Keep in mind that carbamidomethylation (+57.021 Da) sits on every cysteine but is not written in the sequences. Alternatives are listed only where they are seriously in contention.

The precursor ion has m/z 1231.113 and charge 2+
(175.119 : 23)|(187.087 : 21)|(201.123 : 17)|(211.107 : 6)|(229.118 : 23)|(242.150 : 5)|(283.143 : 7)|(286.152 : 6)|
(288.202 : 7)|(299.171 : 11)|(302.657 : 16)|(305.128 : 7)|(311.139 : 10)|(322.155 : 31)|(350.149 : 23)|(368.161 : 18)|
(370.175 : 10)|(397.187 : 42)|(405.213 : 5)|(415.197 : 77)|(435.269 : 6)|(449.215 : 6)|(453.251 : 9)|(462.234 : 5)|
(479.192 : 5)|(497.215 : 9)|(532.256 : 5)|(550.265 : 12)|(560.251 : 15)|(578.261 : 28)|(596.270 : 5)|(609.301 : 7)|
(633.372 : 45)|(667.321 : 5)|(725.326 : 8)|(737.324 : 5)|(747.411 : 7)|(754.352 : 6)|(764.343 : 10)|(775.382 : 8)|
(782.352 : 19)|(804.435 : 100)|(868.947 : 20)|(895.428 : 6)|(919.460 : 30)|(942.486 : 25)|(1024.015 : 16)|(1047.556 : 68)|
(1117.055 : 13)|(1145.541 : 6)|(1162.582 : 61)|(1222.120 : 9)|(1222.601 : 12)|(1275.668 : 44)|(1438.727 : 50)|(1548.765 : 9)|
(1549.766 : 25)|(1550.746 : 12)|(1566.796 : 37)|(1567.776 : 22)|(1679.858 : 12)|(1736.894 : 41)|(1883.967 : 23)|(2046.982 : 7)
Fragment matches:
| m/z | ion |
|---|---|
| 175.12 | y1 |
| 201.12 | a2 |
| 211.11 | b2-H2O |
| 229.12 | b2 |
| 242.15 | internal IQ |
| 283.14 | internal YF-CO |
| 286.15 | internal VW |
| 288.20 | y2 |
| 299.17 | internal GIQ |
| 311.14 | internal YF |
| 322.16 | internal WY-CO |
| 350.15 | internal WY |
| 368.16 | internal YFG |
| 397.19 | b3-H2O |
| 405.21 | internal IQY |
| 415.20 | b3 |
| 435.27 | y3 |
| 449.22 | internal VWY |
| 462.23 | internal GIQY |
| 497.22 | internal WYF |
| 550.27 | a4 |
| 560.25 | b4-H2O |
| 578.26 | b4 |
| 633.37 | y5 |
| 725.33 | b5 |
| 747.41 | y6 |
| 754.35 | a6 |
| 764.34 | b6-H2O |
| 775.38 | y13-NH3^2 |
| 782.35 | b6 |
| 804.44 | y7 |
| 868.95 | y15^2 |
| 895.43 | b7 |
| 919.46 | y8 |
| 942.49 | y16^2 |
| 1024.02 | y17^2 |
| 1047.56 | y9 |
| 1117.06 | y18^2 |
| 1145.54 | y10-NH3 |
| 1162.58 | y10 |
| 1222.12 | prec-H2O^2 |
| 1222.60 | prec-NH3^2 |
| 1275.67 | y11 |
| 1438.73 | y12 |
| 1548.77 | y13-H2O |
| 1549.77 | y13-NH3 |
| 1566.80 | y13 |
| 1679.86 | y14 |
| 1736.89 | y15 |
| 1883.97 | y16 |
Best match: EVWYFGIQYIDKDGNPTFLR
Confidence in the match: 0.99
Mods: none
Calculated monoisotopic mass: 2460.2114 Da
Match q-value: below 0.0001
Source protein: Antigen II/3 (elp, Q05768)
Protein positions: 46-65

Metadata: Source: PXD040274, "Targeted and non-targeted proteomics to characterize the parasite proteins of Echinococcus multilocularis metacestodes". Sample organism: Echinococcus multilocularis. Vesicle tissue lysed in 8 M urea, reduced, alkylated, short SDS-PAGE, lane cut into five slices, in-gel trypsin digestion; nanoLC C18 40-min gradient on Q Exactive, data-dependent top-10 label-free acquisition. The enzyme used for digestion was trypsin. The method of fragmentation was HCD.